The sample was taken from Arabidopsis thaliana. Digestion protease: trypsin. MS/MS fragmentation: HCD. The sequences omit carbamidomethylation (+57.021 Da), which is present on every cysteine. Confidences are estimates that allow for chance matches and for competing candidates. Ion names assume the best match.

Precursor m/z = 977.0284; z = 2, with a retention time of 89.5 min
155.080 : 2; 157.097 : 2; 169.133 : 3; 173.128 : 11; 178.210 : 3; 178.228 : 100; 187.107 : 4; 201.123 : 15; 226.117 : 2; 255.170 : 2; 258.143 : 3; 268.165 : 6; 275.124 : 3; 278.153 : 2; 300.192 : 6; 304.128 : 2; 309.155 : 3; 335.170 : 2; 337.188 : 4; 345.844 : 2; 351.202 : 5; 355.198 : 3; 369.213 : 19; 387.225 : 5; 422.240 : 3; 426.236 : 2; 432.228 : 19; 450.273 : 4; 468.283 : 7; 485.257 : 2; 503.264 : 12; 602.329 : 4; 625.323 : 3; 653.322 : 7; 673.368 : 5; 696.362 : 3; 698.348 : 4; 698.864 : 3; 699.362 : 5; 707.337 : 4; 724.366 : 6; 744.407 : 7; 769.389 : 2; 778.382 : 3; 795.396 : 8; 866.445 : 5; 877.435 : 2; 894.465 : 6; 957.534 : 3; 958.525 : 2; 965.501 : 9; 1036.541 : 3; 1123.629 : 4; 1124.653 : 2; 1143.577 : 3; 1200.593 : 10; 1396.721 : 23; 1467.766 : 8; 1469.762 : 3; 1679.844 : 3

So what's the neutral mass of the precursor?
1952.042 Da, the result of (m/z minus 1.00728) times 2.

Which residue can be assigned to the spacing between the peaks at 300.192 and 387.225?
The distance between the peaks is 87.033, which fits the residue mass of serine (S), 87.032.

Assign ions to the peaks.
1396.721 -> y15; 369.213 -> b4-H2O; 432.228 -> y4; 201.123 -> b2; 503.264 -> y5; 173.128 -> a2; 1200.593 -> y13; 1467.766 -> y16; 744.407 -> y8; 468.283 -> b5-H2O; 268.165 -> int. VAP; 300.192 -> b3; 387.225 -> b4; 673.368 -> y7; 699.362 -> y15 2+ isotope; 187.107 -> int. VS; 602.329 -> y6; 1143.577 -> y12; 957.534 -> y10; 698.864 -> y15 2+; 355.198 -> int. SVAP; 258.143 -> int. SVA; 278.153 -> y2; 155.080 -> int. PG; 335.170 -> y3; 226.117 -> int. APG; 157.097 -> int. VG

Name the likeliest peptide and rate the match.
SIVSVAPVGGENVAAVAPGMK
ID confidence: 99%
Not ruled out: none close

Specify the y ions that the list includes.
y2, y3, y4, y5, y6, y7, y8, y10, y12, y13, y15 and y16.

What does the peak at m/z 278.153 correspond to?
The peak at m/z 278.153 comes from y2, that is, the last 2 residues (MK), charge 1+.

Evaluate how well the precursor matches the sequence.
The theoretical m/z is 977.0273, which gives an error of +1.1 ppm.

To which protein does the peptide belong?
H15 domain-containing protein (C24_LOCUS13037, A0A5S9XER3), residues 311 to 331 (shared; other genes: 3).